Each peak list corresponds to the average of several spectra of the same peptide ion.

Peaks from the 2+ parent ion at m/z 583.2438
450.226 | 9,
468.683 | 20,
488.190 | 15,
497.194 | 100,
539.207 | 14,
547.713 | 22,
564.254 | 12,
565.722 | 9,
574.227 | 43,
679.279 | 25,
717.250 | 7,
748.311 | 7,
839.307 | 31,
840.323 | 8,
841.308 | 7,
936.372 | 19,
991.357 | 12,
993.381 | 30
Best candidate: ATGPC[+57.0215]DDHHR
Probability: 99%
PTMs: carbamidomethylation on C5; Molecular formula: C45H68N18O17S; Calculated mass: 1164.4731 Da; Bond coverage: 7 of 9; Order taken from the database: D7-H9
Annotation: y7++ (468.683) | y8-H2O++ (488.190) | y8++ (497.194) | y9-NH3++ (539.207) | y9++ (547.713) | y4+ (564.254) | precursor-H2O++ (574.227) | y5+ (679.279) | y6+ (839.307) | y6+ iso1 (840.323) | b9+ (991.357) | y8+ (993.381)

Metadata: The sample originates from Zea mays. Fragmentation type: CID.